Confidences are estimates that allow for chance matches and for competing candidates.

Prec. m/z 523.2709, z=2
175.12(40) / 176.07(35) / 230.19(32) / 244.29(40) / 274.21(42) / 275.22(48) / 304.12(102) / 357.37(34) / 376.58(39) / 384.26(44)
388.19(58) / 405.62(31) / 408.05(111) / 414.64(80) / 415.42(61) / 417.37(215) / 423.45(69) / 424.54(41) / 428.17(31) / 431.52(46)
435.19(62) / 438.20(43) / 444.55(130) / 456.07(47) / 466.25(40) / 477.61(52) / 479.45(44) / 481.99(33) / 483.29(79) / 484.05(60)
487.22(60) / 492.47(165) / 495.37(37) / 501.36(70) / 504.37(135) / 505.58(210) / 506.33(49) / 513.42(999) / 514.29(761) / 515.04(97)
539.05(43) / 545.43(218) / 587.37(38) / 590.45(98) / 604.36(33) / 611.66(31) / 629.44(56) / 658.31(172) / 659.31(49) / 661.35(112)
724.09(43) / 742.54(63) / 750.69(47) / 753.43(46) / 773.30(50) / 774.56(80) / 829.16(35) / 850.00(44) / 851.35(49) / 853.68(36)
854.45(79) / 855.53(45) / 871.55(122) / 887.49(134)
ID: GTNDLQLER
ID confidence: 99%
Modified residues: none; Formula: C42H72N14O17; Mass error: +6.9 ppm; Bond coverage: 6 of 8; Source protein: RING-type domain-containing protein (M408DRAFT_7141, A0A0C3BGR3); Residues: 530-538; Protein's organism: Serendipita vermifera
Fragment matches:
ion	m/z
b4	388.19
y3	417.37
y7++	444.55
b5-H2O	483.29
b5	501.36
y4	545.43
b6	629.44
b7	742.54
b8-NH3	854.45
b8-NH3 M+1	855.53
b8	871.55
y7	887.49

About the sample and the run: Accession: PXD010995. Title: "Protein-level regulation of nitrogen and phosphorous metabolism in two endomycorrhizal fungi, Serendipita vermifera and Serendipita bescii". The specimen is from Serendipita vermifera MAFF 305830. Sample conditions: method: 2D LC-MS/MS, LTQ Orbitrap. Digestion was done with trypsin. Fragment masses are of low resolution, good to about 0.5 m/z.